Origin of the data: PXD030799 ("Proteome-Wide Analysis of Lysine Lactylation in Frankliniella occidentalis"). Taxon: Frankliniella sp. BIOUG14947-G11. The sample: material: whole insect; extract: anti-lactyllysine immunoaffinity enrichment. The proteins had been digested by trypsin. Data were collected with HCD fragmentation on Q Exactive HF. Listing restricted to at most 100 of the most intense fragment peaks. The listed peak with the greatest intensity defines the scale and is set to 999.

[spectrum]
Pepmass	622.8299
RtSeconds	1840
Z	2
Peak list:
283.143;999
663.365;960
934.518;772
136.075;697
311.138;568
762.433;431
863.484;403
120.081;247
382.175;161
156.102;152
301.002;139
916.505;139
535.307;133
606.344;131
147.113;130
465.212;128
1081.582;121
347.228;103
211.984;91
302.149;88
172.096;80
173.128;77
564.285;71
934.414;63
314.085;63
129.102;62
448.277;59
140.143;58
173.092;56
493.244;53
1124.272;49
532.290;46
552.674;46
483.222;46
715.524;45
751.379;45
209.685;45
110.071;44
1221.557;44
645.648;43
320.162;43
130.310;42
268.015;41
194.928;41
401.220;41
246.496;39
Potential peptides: {"YFATVGASTK(+72.02)K": "90%"}
Mods: lactylation on K10; Theoretical neutral mass: 1243.6449 Da; Error: +0.3 ppm; Intensity explained: 83%; Neutral mass: 1243.645 Da
Fragment annotation:
imm. F	120.081
y1-H2O	129.102
imm. Y	136.075
y1	147.113
internal-AT	173.092
a2	283.143
internal-FAT-H2O	302.149
b2	311.138
internal-FAT	320.162
y2	347.228
b3	382.175
y3	448.277
b4-H2O	465.212
b4	483.222
y10-H2O++	532.290
y4	535.307
b5-H2O	564.285
y5	606.344
y6	663.365
y7	762.433
y8	863.484
y9-H2O	916.505
y9	934.518
y10	1081.582